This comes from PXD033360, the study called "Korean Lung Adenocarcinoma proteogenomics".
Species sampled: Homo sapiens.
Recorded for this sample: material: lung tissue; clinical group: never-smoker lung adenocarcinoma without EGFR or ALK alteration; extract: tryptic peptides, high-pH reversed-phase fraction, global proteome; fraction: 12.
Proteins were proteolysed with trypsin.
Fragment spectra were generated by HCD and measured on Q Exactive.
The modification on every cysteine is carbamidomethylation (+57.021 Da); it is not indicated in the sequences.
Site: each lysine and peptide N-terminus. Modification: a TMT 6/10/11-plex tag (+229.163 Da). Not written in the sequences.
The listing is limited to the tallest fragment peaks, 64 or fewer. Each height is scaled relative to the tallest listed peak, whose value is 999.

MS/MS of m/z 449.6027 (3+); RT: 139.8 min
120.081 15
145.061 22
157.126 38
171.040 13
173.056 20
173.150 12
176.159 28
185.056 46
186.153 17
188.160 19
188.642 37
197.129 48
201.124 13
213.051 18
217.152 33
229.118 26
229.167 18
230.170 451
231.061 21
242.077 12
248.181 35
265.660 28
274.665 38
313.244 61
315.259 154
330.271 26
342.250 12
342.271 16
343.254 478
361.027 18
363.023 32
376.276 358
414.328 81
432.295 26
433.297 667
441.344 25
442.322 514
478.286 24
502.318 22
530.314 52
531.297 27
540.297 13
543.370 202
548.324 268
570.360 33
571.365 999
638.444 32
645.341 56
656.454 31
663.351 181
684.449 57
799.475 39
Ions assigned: y1^2 at 188.642, y2^2 at 217.152, cleaved tag at 230.170, y3-18^2 at 265.660, y3^2 at 274.665, a1 at 315.259, b1 at 343.254, y1 at 376.276, y2 at 433.297, y3-18 at 530.314, y3-17 at 531.297, y3 at 548.324, b4 at 799.475
Sequence: IYHRDGK
Posterior probability: 70%
Observed mass: 1345.786 Da